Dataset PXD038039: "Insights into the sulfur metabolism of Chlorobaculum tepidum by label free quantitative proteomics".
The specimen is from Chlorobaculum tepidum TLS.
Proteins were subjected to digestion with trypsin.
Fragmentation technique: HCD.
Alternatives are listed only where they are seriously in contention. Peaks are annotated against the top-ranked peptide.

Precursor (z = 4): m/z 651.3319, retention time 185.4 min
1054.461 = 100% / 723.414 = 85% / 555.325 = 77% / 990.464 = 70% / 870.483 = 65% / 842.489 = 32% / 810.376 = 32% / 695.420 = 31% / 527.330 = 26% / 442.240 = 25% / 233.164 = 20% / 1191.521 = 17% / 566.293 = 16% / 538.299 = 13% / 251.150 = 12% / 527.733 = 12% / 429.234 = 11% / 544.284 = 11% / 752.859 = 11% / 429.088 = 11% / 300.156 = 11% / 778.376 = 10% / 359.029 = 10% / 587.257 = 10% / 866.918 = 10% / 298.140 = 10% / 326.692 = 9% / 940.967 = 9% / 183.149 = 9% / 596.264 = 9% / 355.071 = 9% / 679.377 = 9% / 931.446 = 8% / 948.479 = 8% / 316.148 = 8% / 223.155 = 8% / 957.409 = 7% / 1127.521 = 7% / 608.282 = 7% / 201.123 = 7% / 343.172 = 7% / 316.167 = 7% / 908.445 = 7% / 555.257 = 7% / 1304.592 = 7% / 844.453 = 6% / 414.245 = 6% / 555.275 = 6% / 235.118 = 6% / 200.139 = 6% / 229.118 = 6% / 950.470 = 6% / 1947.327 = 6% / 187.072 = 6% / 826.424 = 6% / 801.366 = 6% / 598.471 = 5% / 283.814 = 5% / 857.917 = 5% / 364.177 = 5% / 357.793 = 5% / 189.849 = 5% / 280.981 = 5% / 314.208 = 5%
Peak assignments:
  608.282 y5
  957.409 y8 +FSD
  1054.461 y9 +P
  527.733 y9^2+
  1191.521 y10 +H
  596.264 y10^2+
  1304.592 y11 +L
  752.859 y13^2+ +TV
  810.376 y14^2+ +D
  866.918 y15^2+ +I
  343.172 b3 +RGE
  442.240 b4 +V
  555.325 b5 +L
  326.692 b6^2+ +P
  723.414 b7 +A
  870.483 b8 +F
  544.284 y5-CH4SO
  990.464 y9-CH4SO
  1127.521 y10-CH4SO
  587.257 y10-H2O^2+
  778.376 y14-CH4SO^2+
  801.366 y14-H2O^2+
  857.917 y15-H2O^2+
  931.446 y16-H2O^2+
  538.299 b5-NH3
  414.245 a4
  527.330 a5
  695.420 a7
  842.489 a8
  187.072 GE internal
  201.123 TV internal
  223.155 LH-CO internal
  229.118 EV internal
  235.118 HP internal
  251.150 LH internal
  298.140 DTV-H2O internal
  314.208 TVL internal
  316.148 DTV internal
  316.167 PAF internal
  429.234 IDTV internal
First choice: RGEVLPAFIDTVLHPFSDATM[Oxidation]NR, 99%
PTMs: oxidation on M21
Precursor error: -0.9 ppm
Explained intensity: 81%
Protein: Carotenoid phi-ring synthase (crtU, Q8KFK3)
Location: 217-239
Observed mass: 2601.298 Da